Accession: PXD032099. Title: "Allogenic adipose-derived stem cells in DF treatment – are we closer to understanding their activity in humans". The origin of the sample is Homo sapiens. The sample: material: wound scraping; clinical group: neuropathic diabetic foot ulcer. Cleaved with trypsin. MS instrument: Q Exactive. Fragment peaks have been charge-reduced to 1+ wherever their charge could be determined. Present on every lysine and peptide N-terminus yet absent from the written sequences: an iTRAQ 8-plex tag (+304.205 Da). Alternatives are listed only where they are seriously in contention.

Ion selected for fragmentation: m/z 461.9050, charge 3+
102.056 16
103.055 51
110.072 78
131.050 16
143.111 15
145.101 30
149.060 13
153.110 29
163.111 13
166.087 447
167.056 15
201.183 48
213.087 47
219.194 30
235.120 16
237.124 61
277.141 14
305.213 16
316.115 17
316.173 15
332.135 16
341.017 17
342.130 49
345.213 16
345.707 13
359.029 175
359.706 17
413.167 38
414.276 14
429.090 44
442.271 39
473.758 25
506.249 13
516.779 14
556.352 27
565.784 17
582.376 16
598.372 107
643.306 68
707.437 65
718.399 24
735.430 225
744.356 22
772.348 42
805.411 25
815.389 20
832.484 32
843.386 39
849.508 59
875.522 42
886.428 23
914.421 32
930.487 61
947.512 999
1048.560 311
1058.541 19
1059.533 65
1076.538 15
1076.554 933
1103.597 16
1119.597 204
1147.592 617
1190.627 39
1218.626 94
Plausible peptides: {"HRHPDEAAF": "99%"}
Modifications: only the fixed ones
Chemical formula: C54[13C]7H90N19[15N]O17
Theoretical neutral mass: 1382.6998 Da
Share of listed intensity explained: 82%
Bonds covered: 8 of 8
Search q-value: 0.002
Protein: Fibrinogen alpha chain (FGA, P02671)
Residues the ladder does not order: none
Annotated peaks:
102.056 16 imm(E)
103.055 51 unknown
110.072 78 imm(H)
131.050 16 unknown
143.111 15 unknown
145.101 30 unknown
149.060 13 unknown
153.110 29 unknown
163.111 13 unknown
166.087 447 y1
167.056 15 unknown
201.183 48 unknown
213.087 47 int PD
219.194 30 unknown
235.120 16 int HP
237.124 61 y2
277.141 14 unknown
305.213 16 cleaved tag
316.115 17 int DEA
316.173 15 unknown
332.135 16 unknown
341.017 17 unknown
342.130 49 int PDE
345.213 16 unknown
345.707 13 unknown
359.029 175 unknown
359.706 17 b3-NH3++
413.167 38 int PDEA
414.276 14 a1
429.090 44 unknown
442.271 39 b1
473.758 25 unknown
506.249 13 int RHPD
516.779 14 unknown
556.352 27 unknown
565.784 17 b7-NH3++
582.376 16 unknown
598.372 107 b2
643.306 68 unknown
707.437 65 a3
718.399 24 b3-NH3
735.430 225 b3
744.356 22 unknown
772.348 42 unknown
805.411 25 unknown
815.389 20 unknown
832.484 32 b4
843.386 39 unknown
849.508 59 unknown
875.522 42 unknown
886.428 23 unknown
914.421 32 unknown
930.487 61 b5-NH3
947.512 999 b5
1048.560 311 a6
1058.541 19 b6-H2O
1059.533 65 b6-NH3
1076.538 15 unknown
1076.554 933 b6
1103.597 16 unknown
1119.597 204 a7
1147.592 617 b7
1190.627 39 a8
1218.626 94 b8